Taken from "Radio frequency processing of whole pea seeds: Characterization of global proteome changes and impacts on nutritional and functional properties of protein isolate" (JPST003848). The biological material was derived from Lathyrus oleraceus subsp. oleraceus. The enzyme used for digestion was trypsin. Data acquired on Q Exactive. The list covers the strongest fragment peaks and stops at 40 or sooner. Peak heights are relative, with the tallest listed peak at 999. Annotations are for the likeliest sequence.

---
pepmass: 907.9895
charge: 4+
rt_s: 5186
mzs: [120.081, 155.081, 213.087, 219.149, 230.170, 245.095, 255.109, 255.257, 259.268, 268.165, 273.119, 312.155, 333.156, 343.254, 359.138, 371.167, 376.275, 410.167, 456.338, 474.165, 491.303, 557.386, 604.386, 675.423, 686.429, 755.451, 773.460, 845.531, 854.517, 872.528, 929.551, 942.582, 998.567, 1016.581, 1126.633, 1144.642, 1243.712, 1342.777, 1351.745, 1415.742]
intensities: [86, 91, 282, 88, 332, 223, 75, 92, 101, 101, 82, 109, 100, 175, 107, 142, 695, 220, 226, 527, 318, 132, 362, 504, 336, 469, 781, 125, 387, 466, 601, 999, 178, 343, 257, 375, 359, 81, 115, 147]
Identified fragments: 376.275 [y1], 491.303 [y2], 604.386 [y3], 675.423 [y4], 845.531 [y6], 942.582 [y7], 1415.742 [y11], 343.254 [b1], 456.338 [b2], 557.386 [b3], 686.429 [b4], 773.460 [b5], 872.528 [b6], 929.551 [b7], 1016.581 [b8], 1144.642 [b9], 1243.712 [b10], 1342.777 [b11], 1351.745 [y11-CH4SO], 755.451 [b5-H2O], 854.517 [b6-H2O], 998.567 [b8-H2O], 1126.633 [b9-H2O], 155.081 [PG internal], 213.087 [PD internal], 245.095 [PM(ox) internal], 255.109 [GSQ-H2O internal], 268.165 [PGL internal], 273.119 [GSQ internal], 312.155 [PDV internal], 333.156 [GQF internal], 359.138 [PM(ox)N internal], 474.165 [PM(ox)ND internal], 120.081 [imm F], 230.170 [whole tag]
Best match: (tmt)-LITESVGSQVVGQFVEPDVPM(ox)NDPGLALDK(tmt)
Assignment confidence: 99%
Mods: a TMT 6/10/11-plex tag on the N-terminus, oxidation on M21 and a TMT 6/10/11-plex tag on K30
Share of listed intensity explained: 94%
Backbone bonds with an ion: 18 of 29
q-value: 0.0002